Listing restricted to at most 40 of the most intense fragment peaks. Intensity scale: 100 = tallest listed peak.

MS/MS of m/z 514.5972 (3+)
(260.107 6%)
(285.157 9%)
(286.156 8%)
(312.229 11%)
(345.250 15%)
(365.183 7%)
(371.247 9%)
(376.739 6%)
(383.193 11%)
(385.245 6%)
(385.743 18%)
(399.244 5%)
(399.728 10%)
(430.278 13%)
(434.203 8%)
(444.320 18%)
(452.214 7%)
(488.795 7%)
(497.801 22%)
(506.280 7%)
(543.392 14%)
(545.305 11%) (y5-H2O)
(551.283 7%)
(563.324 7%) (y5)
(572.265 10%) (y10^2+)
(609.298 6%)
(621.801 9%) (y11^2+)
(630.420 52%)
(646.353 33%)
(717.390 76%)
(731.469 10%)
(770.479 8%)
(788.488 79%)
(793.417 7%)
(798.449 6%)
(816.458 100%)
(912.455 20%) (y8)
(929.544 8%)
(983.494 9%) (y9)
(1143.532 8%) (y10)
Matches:
- LSVVC[Carbamidomethyl]APDHPFATK	0.90
Modifications: carbamidomethylation on C5 | Chemical formula: C69H108N18O20S | Share of listed intensity explained: 11% | Protein match: Transcriptional regulator, LysR family (MXAN_1402, Q1DCG4) | Residues: 165-178 | Organism: Myxococcus xanthus
Probable co-eluting peptide: VLVATDIAAR, charge 2, m/z 514.81; its peaks: 312.229: b3 | 430.278: y4 | 646.353: y6 | 717.390: y7 | 816.458: y8 | 929.544: y9

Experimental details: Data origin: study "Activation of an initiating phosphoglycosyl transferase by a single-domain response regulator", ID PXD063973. Species sampled: Myxococcus xanthus DK 1622. Sample details: strain: DK1622 background; material: cells. The digest was prepared with trypsin. Fragmentation by HCD; spectra measured on Orbitrap Exploris 480.